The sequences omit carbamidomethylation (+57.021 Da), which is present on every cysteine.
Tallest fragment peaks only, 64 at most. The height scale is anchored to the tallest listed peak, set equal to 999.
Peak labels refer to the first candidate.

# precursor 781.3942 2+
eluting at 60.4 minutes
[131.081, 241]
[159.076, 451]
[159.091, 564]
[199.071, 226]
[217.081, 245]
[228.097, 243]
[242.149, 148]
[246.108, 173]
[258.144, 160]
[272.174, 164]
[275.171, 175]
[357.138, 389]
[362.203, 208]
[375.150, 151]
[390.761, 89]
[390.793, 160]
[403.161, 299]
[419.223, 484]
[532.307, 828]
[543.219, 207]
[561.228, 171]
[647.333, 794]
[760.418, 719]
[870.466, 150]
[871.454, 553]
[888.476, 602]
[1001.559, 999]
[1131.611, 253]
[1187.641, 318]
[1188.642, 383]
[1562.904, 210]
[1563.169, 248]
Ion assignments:
275.171 y2 +QK
362.203 y3 +S
419.223 y4 +G
532.307 y5 +L
647.333 y6 +D
760.418 y7 +I
888.476 y8 +Q
1001.559 y9 +L
1187.641 y10 +W
159.076 b2 +SA
246.108 b3 +S
375.150 b4 +E
561.228 b5 +W
258.144 y2-NH3
870.466 y8-H2O
871.454 y8-NH3
228.097 b3-H2O
357.138 b4-H2O
543.219 b5-H2O
131.081 a2
199.071 internal SE-H2O
217.081 internal SE
242.149 internal LQ
403.161 internal SEW
159.091 immonium W
1188.642 y10 iso1
What it could be:
1. SASEWLQIDLGSQK [0.99]
Mods: none
Molecular formula: C68H108N18O24
Monoisotopic mass: 1560.7784 Da
Precursor error: -2.9 ppm
Matched intensity: 90%
Bonds covered: 11 of 13
Source protein: Lactadherin (MFGE8, Q95114)
Location: 324-337
Peptide ends: one end was not made by the enzyme
Residues whose order the peaks leave open: S1-A2, Q13-K14

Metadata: Sampled organism(s): Bos taurus. Experimental condition: strain: TBL20 (BL20 infected with Theileria annulata Hissar); material: extracellular vesicles from culture supernatant; treatment: Theileria annulata infection; time: 12 hours conditioning; medium: RPMI with 20% EV-depleted fetal calf serum; extract: ultracentrifugation EV pellet, tryptic digest. Digestion was done with trypsin. The instrument in this experiment was Q Exactive.